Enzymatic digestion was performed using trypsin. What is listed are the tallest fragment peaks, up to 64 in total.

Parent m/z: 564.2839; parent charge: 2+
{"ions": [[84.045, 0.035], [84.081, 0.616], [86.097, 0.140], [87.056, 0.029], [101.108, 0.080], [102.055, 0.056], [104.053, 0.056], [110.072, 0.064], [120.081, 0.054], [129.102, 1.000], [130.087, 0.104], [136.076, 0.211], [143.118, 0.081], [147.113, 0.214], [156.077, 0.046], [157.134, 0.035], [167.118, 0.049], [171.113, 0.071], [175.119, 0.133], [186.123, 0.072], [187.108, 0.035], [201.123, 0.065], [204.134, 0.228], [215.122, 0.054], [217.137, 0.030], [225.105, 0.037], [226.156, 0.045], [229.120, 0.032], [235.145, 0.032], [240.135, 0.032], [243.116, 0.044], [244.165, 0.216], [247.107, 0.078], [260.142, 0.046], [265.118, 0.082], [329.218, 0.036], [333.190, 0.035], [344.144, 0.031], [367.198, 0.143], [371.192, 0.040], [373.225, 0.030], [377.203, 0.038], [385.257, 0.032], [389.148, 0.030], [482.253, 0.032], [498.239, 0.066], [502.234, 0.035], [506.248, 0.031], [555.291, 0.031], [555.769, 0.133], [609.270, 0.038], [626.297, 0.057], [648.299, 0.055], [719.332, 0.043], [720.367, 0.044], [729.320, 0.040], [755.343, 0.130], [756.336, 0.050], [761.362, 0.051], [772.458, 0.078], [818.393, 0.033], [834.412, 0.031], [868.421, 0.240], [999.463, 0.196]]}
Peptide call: KMIEQMYGK (secure, 99%)
Modifications: none
Elemental formula: C49H82N12O14S2
Precursor mass error: +1.6 ppm
Matched intensity: 68%
Backbone bonds with an ion: 8 of 8
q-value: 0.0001
Residues the ladder does not order: none
Ions assigned: 84.045 (imm. E-H2O), 84.081 (imm. K-NH3), 86.097 (imm. L/I), 101.108 (a1), 102.055 (imm. E), 104.053 (imm. M), 129.102 (y1-H2O), 130.087 (y1-NH3), 136.076 (imm. Y), 147.113 (y1), 186.123 (y2-H2O), 187.108 (y2-NH3), 204.134 (y2), 243.116 (b2-NH3), 260.142 (b2), 367.198 (y3), 371.192 (int IEQ), 373.225 (b3), 389.148 (int EQM), 498.239 (y4), 502.234 (int MIEQ), 555.769 (prec-NH3++), 609.270 (y5-NH3), 626.297 (y5), 755.343 (y6), 761.362 (b6), 868.421 (y7), 999.463 (y8)